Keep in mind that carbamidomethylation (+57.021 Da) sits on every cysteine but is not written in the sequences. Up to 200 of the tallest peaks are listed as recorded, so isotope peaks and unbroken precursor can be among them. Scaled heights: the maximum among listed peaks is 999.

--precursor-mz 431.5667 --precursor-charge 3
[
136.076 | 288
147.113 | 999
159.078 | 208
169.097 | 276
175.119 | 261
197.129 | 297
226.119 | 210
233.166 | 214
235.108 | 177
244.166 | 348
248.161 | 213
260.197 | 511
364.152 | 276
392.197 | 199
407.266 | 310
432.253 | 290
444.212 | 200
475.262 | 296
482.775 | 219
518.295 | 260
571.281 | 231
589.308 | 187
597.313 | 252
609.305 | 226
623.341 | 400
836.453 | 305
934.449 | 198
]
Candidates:
#1 VNDKNVSEFLK, probability 99%
Calculated monoisotopic mass: 1291.6772 Da
Precursor error: +0.8 ppm
Share of listed intensity explained: 48%
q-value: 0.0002
Interpreted peaks: 147.113 (y1) | 260.197 (y2) | 364.152 (internal SEF) | 407.266 (y3) | 482.775 (y8++) | 518.295 (y4-H2O) | 571.281 (b5) | 597.313 (y10++) | 623.341 (y5) | 836.453 (y7)

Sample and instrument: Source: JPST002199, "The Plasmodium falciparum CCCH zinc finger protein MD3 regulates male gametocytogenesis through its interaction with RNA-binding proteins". The study asks how the CCCH zinc finger protein MD3 controls male gametocyte development in Plasmodium falciparum. Proximity labelling (BioID) of MD3 in gametocytes, followed by mass spectrometry of the biotinylated proteins, was used to map its interaction network. Experimental condition: organism: Plasmodium falciparum. Proteins were subjected to digestion with trypsin. The spectra were recorded with HCD fragmentation.